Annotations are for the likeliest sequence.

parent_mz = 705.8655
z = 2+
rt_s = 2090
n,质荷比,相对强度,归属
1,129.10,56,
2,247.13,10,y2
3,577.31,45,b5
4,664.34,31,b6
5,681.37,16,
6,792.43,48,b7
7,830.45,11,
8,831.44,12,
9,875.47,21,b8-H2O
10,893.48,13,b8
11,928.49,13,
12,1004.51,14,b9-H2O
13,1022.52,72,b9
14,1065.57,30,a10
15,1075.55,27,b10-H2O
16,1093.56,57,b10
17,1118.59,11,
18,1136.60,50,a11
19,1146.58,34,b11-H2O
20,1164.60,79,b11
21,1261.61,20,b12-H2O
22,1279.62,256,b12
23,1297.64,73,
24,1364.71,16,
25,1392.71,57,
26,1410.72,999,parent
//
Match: GRYSISKTEAADL, probability 99%
Chemical formula: C60H99N17O22 | Error: +1.0 ppm | Matched intensity: 87% | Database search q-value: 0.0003 | Protein's organism: Bos taurus

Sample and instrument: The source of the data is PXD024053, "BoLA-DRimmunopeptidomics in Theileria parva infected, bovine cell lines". Organism of origin: Bos taurus. Protease digestion: not performed.